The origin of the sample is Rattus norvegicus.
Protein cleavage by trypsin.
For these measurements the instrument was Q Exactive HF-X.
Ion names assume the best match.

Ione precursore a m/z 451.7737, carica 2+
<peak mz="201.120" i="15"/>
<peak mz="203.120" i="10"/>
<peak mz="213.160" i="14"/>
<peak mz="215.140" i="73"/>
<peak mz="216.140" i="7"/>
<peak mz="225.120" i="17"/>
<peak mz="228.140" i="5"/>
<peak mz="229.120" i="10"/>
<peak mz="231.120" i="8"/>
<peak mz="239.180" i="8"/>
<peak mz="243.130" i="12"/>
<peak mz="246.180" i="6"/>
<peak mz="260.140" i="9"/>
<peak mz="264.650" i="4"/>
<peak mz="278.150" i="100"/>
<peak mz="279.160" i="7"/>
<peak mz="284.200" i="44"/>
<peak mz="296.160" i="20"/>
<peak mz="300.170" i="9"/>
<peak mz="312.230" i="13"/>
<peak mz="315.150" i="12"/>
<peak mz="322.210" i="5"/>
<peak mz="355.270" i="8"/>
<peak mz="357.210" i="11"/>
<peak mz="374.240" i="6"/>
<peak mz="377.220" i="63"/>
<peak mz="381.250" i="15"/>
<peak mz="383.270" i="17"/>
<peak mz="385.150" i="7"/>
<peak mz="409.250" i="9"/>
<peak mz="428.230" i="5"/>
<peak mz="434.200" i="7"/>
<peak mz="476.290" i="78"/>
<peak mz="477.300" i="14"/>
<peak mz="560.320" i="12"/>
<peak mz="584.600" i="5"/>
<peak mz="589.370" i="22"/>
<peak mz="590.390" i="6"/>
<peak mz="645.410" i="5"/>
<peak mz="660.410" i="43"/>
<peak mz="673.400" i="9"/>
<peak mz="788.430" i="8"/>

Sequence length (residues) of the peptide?
The peptide is 8 residues long.

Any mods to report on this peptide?
No, nothing to report.

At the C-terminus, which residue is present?
Residue: lysine (K).

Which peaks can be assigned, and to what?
[(278.150, "y2 +MK"), (377.220, "y3 +V"), (476.290, "y4 +V"), (589.370, "y5 +L"), (660.410, "y6 +A"), (243.130, "b2 +EL"), (260.140, "y2-18"), (225.120, "b2-18"), (296.160, "b3-18"), (409.250, "b4-18"), (215.140, "a2"), (213.160, "internal LV")]

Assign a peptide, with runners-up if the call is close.
ELALVVMK - 0.99

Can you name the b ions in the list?
b2.

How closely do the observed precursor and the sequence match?
m/z calculated: 451.7726. Resulting error: +2.4 ppm.

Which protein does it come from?
UDP-glucose:glycoprotein glucosyltransferase 1 (Uggt1, Q9JLA3), residues 340 to 347 (other genes whose proteins hold it: 1).

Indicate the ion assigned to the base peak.
m/z 278.150 is assigned as y2, that is, the last 2 residues (MK), charge 1+.